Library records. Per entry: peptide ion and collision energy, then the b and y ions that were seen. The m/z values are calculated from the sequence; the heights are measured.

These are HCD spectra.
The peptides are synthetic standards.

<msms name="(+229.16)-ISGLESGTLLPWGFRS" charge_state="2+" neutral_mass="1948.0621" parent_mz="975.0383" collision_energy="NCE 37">
<mz>262.151 343.254 409.219 430.286 466.241 487.308 600.392 652.320 729.434 749.373 816.466 862.457 873.488 922.517 974.536 975.541 1076.589 1087.620 1133.610 1200.704 1220.642 1349.685 1462.769 1519.790 1606.822</mz>
<RelativeIntensity>2 29 2 14 6 14 10 2 13 22 5 6 3 3 17 100 1 11 5 10 9 4 1 4 8</RelativeIntensity>
<ann>"y2" "b1" "y3" "b2" "y4" "b3" "b4" "y5" "b5" "y6" "b6" "y7" "b7" "b15 2+" "b8" "y8" "y9" "b9" "y10" "b10" "y11" "y12" "y13" "y14" "y15"</ann>
</msms>

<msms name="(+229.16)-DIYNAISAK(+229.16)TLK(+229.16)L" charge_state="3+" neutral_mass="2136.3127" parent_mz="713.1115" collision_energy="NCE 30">
<mz>345.197 458.281 489.360 530.878 566.397 602.444 609.913 621.345 666.455 701.974 703.492 717.922 735.387 758.995 768.445 806.425 824.987 840.527 897.069 919.509 1218.819</mz>
<RelativeIntensity>86 51 35 27 49 22 96 29 49 35 49 100 31 47 37 59 33 67 69 26 26</RelativeIntensity>
<ann>"b1" "b2" "y2" "y5 2+" "y6 2+" "y3" "y7 2+" "b3" "y8 2+" "y9 2+" "y4" "b9 2+" "b4" "y10 2+" "b10 2+" "b5" "b11 2+" "y11 2+" "y12 2+" "b6" "y7"</ann>
</msms>

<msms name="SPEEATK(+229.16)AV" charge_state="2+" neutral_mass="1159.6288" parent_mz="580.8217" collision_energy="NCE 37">
<mz>118.086 185.092 314.135 443.177 486.764 514.214 537.306 546.381 647.429 718.466 847.509 976.551</mz>
<RelativeIntensity>5 67 55 36 9 12 18 48 94 100 65 57</RelativeIntensity>
<ann>"y1" "b2" "b3" "b4" "b7 2+" "b5" "y8 2+" "y3" "y4" "y5" "y6" "y7"</ann>
</msms>

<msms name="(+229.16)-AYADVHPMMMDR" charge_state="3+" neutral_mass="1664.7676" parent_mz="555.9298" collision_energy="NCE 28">
<mz>175.119 301.207 390.664 421.186 443.735 459.193 464.271 492.261 508.727 535.308 552.227 557.781 623.302 650.335 683.267 746.335 749.403 780.320 886.462 917.379</mz>
<RelativeIntensity>11 1 28 1 29 11 2 2 29 2 8 2 2 83 9 7 52 100 9 1</RelativeIntensity>
<ann>"y1" "b1" "y6 2+" "y3" "b6 2+" "y7 2+" "b2" "b7 2+" "y8 2+" "b3" "y4" "b8 2+" "b9 2+" "b4" "y5" "b11 2+" "b5" "y6" "b6" "y7"</ann>
</msms>

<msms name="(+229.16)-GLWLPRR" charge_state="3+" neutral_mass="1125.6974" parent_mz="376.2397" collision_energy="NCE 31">
<mz>175.119 214.640 271.182 287.192 331.220 364.222 400.276 420.764 428.273 476.800 541.357 586.355 699.439 727.436 796.492</mz>
<RelativeIntensity>73 29 9 16 2 9 100 6 53 10 7 93 12 3 1</RelativeIntensity>
<ann>"y1" "y3 2+" "y4 2+" "b1" "y2" "y5 2+" "b2" "y6 2+" "y3" "b6 2+" "y4" "b3" "b4" "y5" "b5"</ann>
</msms>

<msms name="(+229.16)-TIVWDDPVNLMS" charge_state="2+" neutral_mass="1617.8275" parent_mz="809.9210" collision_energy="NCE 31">
<mz>237.090 331.218 444.302 543.370 729.450 844.477 959.504 1056.556 1155.625 1269.668 1382.752</mz>
<RelativeIntensity>8 2 8 27 10 20 100 4 17 18 3</RelativeIntensity>
<ann>"y2" "b1" "b2" "b3" "b4" "b5" "b6" "b7" "b8" "b9" "b10"</ann>
</msms>